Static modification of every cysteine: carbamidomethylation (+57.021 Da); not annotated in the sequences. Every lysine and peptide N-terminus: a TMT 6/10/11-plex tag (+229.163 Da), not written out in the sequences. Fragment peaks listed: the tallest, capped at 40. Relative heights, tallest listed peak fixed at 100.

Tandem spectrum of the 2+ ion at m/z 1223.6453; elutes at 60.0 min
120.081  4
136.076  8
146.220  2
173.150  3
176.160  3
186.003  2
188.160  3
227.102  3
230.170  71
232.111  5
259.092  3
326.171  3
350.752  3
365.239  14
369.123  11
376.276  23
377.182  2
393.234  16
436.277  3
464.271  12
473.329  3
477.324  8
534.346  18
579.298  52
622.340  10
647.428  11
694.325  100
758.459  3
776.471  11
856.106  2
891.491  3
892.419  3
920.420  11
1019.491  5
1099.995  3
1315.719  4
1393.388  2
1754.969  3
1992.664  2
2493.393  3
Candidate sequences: {"YADDPEVLFYLDELGTK": "99%"}
Elemental formula: C108[13C]8H174N20[15N]2O35; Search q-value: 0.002; Species: Mus musculus; Precursor neutral mass: 2445.276 Da; Order not fixed by the main ion series: P5-E6, L8-L11
Peak annotations:
120.081  4 "imm(F)"
136.076  8 "imm(Y)"
146.220  2 "?"
173.150  3 "?"
176.160  3 "?"
186.003  2 "?"
188.160  3 "?"
227.102  3 "internal PE"
230.170  71 "whole tag"
232.111  5 "?"
259.092  3 "?"
326.171  3 "internal PEV"
350.752  3 "?"
365.239  14 "a1"
369.123  11 "?"
376.276  23 "y1"
377.182  2 "?"
393.234  16 "b1"
436.277  3 "a2"
464.271  12 "b2"
473.329  3 "?"
477.324  8 "y2"
534.346  18 "y3"
579.298  52 "b3"
622.340  10 "?"
647.428  11 "y4"
694.325  100 "b4"
758.459  3 "y5-H2O"
776.471  11 "y5"
856.106  2 "?"
891.491  3 "y6"
892.419  3 "a6"
920.420  11 "b6"
1019.491  5 "b7"
1099.995  3 "?"
1315.719  4 "?"
1393.388  2 "?"
1754.969  3 "?"
1992.664  2 "?"
2493.393  3 "?"

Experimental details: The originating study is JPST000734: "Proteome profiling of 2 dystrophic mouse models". Biological source: Mus musculus. Sample conditions: strain: C57BL/6 background; material: tibialis anterior muscle; health: mixed: healthy and Duchenne muscular dystrophy models; multiplexed genotypes: wild type, mdx, mdx52 (3 mice each); fraction: IEF fraction 05. enzyme=trypsin. The instrument in this experiment was Q Exactive; ions were fragmented by HCD.